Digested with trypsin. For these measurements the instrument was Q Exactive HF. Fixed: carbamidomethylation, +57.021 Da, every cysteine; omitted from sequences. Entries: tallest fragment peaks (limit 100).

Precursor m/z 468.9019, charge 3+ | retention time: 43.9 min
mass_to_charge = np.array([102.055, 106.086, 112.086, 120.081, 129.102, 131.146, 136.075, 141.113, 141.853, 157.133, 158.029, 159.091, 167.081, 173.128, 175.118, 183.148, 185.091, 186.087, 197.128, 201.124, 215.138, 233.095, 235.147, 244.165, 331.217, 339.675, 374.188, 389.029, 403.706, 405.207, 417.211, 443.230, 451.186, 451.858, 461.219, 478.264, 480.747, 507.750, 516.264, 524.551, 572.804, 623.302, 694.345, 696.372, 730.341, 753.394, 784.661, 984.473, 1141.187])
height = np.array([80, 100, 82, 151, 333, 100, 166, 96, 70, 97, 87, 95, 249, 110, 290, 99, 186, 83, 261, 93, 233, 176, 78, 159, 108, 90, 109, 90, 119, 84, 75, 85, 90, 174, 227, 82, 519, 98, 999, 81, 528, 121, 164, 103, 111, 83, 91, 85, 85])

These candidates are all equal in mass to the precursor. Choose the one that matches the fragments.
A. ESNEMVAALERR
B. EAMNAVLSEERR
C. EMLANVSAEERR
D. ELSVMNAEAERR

C
Counting the matched b and y ions gives 2 for A, 2 for B, 6 for C and 2 for D.

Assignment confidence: 99%
Matched peaks: 102.055: a1, 112.086: imm(R-17), 175.118: y1, 233.095: a2, 331.217: y2, 374.188: y6^2, 443.230: y3-17, 480.747: y8^2, 507.750: y9-17^2, 516.264: y9^2, 572.804: y10^2, 730.341: y6-17